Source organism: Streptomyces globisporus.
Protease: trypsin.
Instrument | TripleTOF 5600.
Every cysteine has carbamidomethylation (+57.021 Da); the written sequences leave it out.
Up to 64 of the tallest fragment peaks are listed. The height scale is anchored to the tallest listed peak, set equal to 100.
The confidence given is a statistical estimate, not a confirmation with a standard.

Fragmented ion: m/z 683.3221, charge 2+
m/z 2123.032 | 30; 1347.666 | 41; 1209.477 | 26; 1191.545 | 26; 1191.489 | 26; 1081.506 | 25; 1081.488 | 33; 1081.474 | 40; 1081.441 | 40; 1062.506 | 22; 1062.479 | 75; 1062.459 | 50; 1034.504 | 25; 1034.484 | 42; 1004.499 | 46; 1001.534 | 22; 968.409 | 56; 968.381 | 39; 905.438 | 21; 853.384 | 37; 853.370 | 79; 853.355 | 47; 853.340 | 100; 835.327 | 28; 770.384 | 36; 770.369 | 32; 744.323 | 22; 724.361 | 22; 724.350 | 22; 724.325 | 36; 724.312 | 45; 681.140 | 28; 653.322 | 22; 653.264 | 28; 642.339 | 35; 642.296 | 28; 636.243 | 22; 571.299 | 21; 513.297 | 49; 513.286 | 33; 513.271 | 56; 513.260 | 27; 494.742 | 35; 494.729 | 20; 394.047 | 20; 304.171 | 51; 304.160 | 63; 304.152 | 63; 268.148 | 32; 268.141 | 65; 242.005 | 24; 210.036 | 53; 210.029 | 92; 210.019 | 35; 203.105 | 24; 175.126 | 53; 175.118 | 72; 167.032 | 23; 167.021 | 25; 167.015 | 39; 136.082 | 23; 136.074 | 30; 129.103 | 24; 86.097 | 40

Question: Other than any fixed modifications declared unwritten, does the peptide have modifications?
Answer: No, none to report.

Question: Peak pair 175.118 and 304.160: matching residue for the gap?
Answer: The distance between the peaks is 129.042, which fits the residue mass of glutamate (E), 129.043.

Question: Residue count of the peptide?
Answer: Its length is 12 residues.

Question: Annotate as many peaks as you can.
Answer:
- L/I immonium, 86.097
- Y immonium, 136.074
- y1, 175.118
- b3-NH3, 268.141
- y2, 304.160
- b5, 513.271
- y6, 724.325
- b8, 770.384
- y7, 853.370
- y8, 968.409
- a10, 1034.484
- b10, 1062.479
- y9, 1081.474
- b11, 1191.545

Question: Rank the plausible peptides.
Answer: AGRIDEAGYEER
P(correct): 99%